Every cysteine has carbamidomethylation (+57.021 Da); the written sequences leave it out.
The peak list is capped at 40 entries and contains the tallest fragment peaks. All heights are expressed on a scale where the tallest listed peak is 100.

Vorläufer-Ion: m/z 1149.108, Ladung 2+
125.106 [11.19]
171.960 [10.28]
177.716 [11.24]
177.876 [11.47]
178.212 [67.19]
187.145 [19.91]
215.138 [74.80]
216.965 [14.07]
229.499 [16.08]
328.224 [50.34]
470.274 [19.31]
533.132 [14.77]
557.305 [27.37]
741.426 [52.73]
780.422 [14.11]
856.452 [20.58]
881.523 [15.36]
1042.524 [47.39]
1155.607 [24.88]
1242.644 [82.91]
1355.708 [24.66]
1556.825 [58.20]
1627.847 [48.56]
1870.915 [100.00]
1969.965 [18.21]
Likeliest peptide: TLIVGGEASNLSIWDLASPTPR (0.99)
Matched intensity: 78%
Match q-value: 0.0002
Residues the ladder does not order: T1-L2, G5-E7, S9-N10, L16-A17, P19-R22
Fragment annotation:
1870.915  y18
1242.644  y11
215.138  b2
1556.825  b15
741.426  b8
328.224  b3
1627.847  y15
1042.524  y9
557.305  y5
1155.607  y10
1355.708  y12
856.452  y8
187.145  a2
470.274  y4
1969.965  y19

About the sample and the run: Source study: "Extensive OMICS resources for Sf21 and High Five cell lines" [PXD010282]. Species listed for the study: Spodoptera frugiperda and Trichoplusia ni. The digestion used trypsin. Multiply charged fragments may be listed at their singly charged m/z, since the data were charge-deconvoluted.